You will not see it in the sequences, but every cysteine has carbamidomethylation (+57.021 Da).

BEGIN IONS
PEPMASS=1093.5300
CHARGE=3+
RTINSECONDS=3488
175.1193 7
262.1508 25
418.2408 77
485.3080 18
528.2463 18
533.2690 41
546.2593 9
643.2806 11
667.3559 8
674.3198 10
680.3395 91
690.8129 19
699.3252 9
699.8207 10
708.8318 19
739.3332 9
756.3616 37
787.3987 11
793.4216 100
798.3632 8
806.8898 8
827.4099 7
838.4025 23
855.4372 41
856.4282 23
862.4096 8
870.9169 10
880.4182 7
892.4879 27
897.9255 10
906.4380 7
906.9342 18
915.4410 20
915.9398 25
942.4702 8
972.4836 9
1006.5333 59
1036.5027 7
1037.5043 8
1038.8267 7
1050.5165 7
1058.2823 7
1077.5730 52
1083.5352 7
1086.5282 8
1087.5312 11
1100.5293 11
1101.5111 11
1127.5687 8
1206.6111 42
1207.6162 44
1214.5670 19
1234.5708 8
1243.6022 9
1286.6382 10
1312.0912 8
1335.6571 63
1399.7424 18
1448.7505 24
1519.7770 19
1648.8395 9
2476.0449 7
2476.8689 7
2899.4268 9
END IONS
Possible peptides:
1. QNREDIVSSANN[+0.9840]SLTEALEEANVLFDGVSR	0.80
2. QNREDIVSSAN[+0.9840]NSLTEALEEANVLFDGVSR	0.15
Observed mass: 3277.568 Da
Peak annotations for the leading candidate: 175.1193 [y1]; 262.1508 [y2]; 418.2408 [y4]; 528.2463 [b4]; 533.2690 [y5]; 643.2806 [b5]; 680.3395 [y6]; 699.8207 [b13-H2O++]; 708.8318 [b13++]; 739.3332 [b6-NH3]; 756.3616 [b6]; 793.4216 [y7]; 806.8898 [b15-H2O++]; 838.4025 [b7-NH3]; 855.4372 [b7]; 880.4182 [b16++]; 892.4879 [y8]; 906.9342 [b17-H2O++]; 915.9398 [b17++]; 942.4702 [b8]; 972.4836 [b18++]; 1006.5333 [y9]; 1077.5730 [y10]; 1087.5312 [prec-H2O+++]; 1100.5293 [b10]; 1101.5111 [b20++]; 1206.6111 [y11]; 1207.6162 [y11 isotope]; 1214.5670 [b11]; 1234.5708 [b23-H2O++]; 1243.6022 [b23++]; 1335.6571 [y12]; 1448.7505 [y13]; 1519.7770 [y14]; 1648.8395 [y15]

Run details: The analysed material came from Homo sapiens. The proteins had been digested by trypsin. Fragmented using HCD.